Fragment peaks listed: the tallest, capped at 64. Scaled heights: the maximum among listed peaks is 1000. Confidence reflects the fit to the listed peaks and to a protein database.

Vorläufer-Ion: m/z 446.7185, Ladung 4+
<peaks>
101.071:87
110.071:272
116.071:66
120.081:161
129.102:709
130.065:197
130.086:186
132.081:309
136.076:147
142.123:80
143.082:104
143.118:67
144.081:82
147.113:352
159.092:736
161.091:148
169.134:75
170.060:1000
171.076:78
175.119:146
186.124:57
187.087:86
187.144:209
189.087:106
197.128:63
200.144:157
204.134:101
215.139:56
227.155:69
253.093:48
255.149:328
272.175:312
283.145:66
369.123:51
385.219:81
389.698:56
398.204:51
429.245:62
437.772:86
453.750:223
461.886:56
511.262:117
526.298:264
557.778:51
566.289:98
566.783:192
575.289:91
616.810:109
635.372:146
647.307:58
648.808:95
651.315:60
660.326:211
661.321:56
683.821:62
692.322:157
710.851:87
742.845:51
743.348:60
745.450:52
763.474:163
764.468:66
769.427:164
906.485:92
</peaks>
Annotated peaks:
101.071	immonium Q
110.071	immonium H
129.102	y1-H2O
130.086	y1-NH3
147.113	y1
159.092	immonium W
186.124	y2-H2O
204.134	y2
272.175	a2
385.219	y7++
429.245	y4
453.750	y8++
461.886	y12+++
511.262	y9++
526.298	y5
566.289	y10-H2O++
566.783	y10-NH3++
575.289	y10++
616.810	y11-CH4SO++
648.808	y11++
660.326	y12-CH4SO++
692.322	y12++
710.851	y13-CH4SO++
742.845	y13++
743.348	y13++ isotope
769.427	y7
906.485	y8
Best hit: WLTSM[+15.9949]QDHSRPPQGK (prob. 99%)
Modified residues: oxidation on M5
Calculated monoisotopic mass: 1782.8472 Da
Error: -1.3 ppm
Explained intensity: 51%
Taxon: Homo sapiens
Order taken from the database: W1-L2, S9-R10, P12-Q13

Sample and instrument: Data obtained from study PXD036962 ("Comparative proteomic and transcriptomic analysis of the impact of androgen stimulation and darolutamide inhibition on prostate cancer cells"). Source species: Homo sapiens. Enzymatic digestion was performed using trypsin. Fragment spectra were generated by HCD and measured on Q Exactive Plus.